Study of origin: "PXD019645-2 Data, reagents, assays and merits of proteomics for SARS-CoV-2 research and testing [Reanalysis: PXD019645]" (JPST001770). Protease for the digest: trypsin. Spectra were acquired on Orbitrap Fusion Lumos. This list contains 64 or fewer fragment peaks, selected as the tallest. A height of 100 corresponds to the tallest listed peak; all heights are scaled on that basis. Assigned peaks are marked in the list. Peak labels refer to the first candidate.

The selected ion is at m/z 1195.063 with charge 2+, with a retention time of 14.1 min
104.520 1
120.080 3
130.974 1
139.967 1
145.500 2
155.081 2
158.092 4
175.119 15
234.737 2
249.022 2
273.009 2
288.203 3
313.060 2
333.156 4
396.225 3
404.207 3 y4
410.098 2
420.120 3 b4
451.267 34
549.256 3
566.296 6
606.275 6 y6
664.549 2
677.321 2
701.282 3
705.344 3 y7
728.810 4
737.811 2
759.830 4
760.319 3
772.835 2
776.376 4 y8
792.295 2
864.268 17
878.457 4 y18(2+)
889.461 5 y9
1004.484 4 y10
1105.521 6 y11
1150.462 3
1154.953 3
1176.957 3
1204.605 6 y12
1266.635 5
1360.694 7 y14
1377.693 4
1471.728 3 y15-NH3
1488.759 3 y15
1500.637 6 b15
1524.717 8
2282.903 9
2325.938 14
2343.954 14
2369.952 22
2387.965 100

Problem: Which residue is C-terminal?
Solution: Lysine, symbol K.

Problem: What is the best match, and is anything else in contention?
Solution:
1) GC[Carbamidomethyl]SDVDPGIQGVVTDLAVSDAGEK, confident, 99%